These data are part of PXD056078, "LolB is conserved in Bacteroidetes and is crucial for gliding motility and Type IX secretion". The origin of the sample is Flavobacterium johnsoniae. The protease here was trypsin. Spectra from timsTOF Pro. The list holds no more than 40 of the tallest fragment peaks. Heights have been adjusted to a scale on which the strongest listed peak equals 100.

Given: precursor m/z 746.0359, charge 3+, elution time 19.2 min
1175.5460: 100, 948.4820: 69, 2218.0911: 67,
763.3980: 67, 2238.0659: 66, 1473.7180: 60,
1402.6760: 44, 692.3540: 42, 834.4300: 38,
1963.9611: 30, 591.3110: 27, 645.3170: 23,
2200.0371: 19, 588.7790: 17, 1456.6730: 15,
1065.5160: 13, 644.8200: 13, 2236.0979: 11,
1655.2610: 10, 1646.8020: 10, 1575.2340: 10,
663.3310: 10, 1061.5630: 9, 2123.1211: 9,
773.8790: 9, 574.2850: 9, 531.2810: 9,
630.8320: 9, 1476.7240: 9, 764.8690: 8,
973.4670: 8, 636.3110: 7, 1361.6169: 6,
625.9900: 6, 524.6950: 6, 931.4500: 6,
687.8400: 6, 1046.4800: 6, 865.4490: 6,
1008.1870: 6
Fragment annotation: y10++ = 531.2810; y5-NH3 = 574.2850; y5 = 591.3110; y12++ = 630.8320; b12-NH3++ = 636.3110; b12++ = 644.8200; b6-H2O = 645.3170; b6 = 663.3310; y6 = 692.3540; y7 = 763.3980; y8 = 834.4300; y16++ = 865.4490; y9-NH3 = 931.4500; y9 = 948.4820; y10 = 1061.5630; b11 = 1175.5460; b13 = 1402.6760; b14-NH3 = 1456.6730; b14 = 1473.7180; y14 = 1476.7240; y18 = 1963.9611; precursor = 2236.0979
Likeliest peptide: SGQYARPTDAQINAATSQTQK, probability 99%
Elemental formula: C92H150N30O35
Calculated monoisotopic mass: 2235.0880 Da
Precursor error: -0.9 ppm
Bond coverage: 11 of 20
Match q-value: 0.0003
Peptide ends: one end was not made by the enzyme